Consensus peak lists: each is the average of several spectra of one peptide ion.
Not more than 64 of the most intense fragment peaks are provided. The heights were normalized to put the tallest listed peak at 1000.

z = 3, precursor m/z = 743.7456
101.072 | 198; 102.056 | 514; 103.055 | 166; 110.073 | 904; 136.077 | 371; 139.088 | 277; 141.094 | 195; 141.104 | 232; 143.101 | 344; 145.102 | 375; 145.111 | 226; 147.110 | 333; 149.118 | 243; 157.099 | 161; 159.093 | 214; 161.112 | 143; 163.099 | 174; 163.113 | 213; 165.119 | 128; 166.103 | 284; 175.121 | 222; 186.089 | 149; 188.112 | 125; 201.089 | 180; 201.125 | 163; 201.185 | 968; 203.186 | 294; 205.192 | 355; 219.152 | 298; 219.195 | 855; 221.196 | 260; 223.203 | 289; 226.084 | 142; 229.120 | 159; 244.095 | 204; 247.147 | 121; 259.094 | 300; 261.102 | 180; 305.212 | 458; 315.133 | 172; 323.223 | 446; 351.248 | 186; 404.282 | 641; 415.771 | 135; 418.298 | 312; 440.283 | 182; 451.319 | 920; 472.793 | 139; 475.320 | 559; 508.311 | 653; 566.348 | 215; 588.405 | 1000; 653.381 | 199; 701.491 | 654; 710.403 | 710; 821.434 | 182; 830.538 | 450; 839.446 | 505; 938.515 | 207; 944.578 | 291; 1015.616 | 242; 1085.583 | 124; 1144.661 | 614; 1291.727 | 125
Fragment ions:
imm(E)	102.056
intact tag	305.212
ENA internal	315.133
b1	404.282
y1	451.319
b2	475.320
y2	566.348
b3	588.405
y3	653.381
b4	701.491
y4	710.403
b5	830.538
y5	839.446
y6	938.515
b6	944.578
b7	1015.616
y7	1085.583
b8	1144.661
b9	1291.727
Best match: [iTRAQ8plex]-VALIENAEFVEGSDK[iTRAQ8plex]
Posterior probability: 0.99
PTMs: an iTRAQ 8-plex tag on the N-terminus and an iTRAQ 8-plex tag on K15
Molecular formula: C85[13C]14H161N23[15N]2O32
Calculated monoisotopic mass: 2228.2150 Da
Intensity explained: 40%
Bonds covered: 14 of 14
Source protein: Methionine--tRNA ligase (metG, P00959)
Residues whose order the peaks leave open: none

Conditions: Sample from Escherichia coli. Spectra were acquired by HCD fragmentation.